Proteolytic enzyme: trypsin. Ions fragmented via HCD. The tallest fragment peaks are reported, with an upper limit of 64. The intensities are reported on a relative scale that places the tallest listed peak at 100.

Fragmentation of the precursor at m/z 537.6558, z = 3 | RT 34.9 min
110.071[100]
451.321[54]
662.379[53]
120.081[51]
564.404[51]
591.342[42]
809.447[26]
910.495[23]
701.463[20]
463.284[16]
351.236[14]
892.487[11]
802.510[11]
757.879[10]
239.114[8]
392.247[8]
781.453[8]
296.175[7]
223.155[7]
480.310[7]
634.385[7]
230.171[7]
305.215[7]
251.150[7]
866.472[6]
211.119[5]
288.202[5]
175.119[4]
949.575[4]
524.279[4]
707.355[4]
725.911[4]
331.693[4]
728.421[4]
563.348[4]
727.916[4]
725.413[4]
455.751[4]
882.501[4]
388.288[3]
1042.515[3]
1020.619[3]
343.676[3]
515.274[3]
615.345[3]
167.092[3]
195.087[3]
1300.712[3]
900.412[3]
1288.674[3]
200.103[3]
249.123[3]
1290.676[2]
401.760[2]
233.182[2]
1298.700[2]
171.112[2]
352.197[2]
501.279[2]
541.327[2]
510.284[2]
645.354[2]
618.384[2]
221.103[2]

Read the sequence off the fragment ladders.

The precursor is at m/z 537.6558, its charge is 3+, and its neutral mass is 1609.946 Da.

Beginning at water plus a proton (19.018), read the y ions from the C-terminus:
y1 451.321: +432.303 = K(+304.21)
y2 564.404: +113.083 = L/I
y3 701.463: +137.059 = H
y4 802.510: +101.047 = T
y5 949.575: +147.065 = F
y6 1020.619: +71.044 = A
Last y ion to whole peptide (MH+): 590.33 = a gap, left open

b ions read from the N-terminal end; the starting point is a proton (1.007):
b1 392.247: +391.240 = S with the terminal +304.21
b2 463.284: +71.037 = A
b3 591.342: +128.058 = Q
b4 662.379: +71.037 = A
b5 809.447: +147.068 = F
b6 910.495: +101.048 = T
The gap from the last b ion to the whole peptide (MH+, less water) is 682.45, which corresponds to a gap, left open

Result: (tmtpro)-SAQAFTHLK(tmtpro), 1609.944 Da (calculated). Caveat: nothing in these steps tells L from I.

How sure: 0.99
Explained peaks: 451.321 [y1], 564.404 [y2], 701.463 [y3], 351.236 [y3(2+)], 802.510 [y4], 401.760 [y4(2+)], 949.575 [y5], 1020.619 [y6], 392.247 [b1], 463.284 [b2], 591.342 [b3], 662.379 [b4], 809.447 [b5], 910.495 [b6], 524.279 [b7(2+)], 645.354 [b4-17], 892.487 [b6-18], 515.274 [b7-18(2+)], 563.348 [a3], 634.385 [a4], 781.453 [a5], 882.501 [a6], 200.103 [int. AQ], 211.119 [int. TH-28], 221.103 [int. TH-18], 223.155 [int. HL-28], 239.114 [int. TH], 249.123 [int. FT], 251.150 [int. HL], 352.197 [int. THL], 110.071 [imm H], 120.081 [imm F], 305.215 [intact tag]